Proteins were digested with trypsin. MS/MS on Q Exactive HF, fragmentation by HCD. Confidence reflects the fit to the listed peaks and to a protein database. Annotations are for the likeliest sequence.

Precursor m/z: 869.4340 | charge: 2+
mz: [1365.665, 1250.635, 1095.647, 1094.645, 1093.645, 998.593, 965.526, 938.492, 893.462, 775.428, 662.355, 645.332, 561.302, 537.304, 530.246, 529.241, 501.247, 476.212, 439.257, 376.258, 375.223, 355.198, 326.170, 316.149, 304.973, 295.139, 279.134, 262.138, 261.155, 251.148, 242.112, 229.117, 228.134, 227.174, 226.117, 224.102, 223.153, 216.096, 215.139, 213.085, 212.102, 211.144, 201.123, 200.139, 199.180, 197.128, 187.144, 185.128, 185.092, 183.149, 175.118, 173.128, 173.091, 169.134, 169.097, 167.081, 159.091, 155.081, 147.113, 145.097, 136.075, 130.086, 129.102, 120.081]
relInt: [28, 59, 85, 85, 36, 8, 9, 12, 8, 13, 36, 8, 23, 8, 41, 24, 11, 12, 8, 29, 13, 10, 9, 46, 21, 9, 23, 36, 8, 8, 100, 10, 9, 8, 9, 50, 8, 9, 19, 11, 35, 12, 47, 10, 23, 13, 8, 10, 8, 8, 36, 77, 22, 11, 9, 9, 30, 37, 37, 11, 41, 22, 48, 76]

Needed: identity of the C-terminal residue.
Lysine (K)

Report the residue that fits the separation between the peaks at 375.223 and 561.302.
The residue matching the gap of 186.079 is tryptophan (W), residue mass 186.079.

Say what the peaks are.
y1 +K	147.113
y2 +D	262.138
y3 +I	375.223
y4 +W	561.302
y5 +T	662.355
y6 +I	775.428
y7 +Y	938.492
y10 +PNT	1250.635
y11 +D	1365.665
b2 +AT	173.091
y1-H2O	129.102
y1-NH3	130.086
y5-NH3	645.332
b2-H2O	155.081
b3-H2O	242.112
b4-H2O	355.198
a2	145.097
int(SID)	316.149
int(IDP)	326.170
int(PNTY)	476.212
immonium Y	136.075
immonium W	159.091

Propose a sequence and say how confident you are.
ATSIDPNTYITWIDK
Est. probability: 99%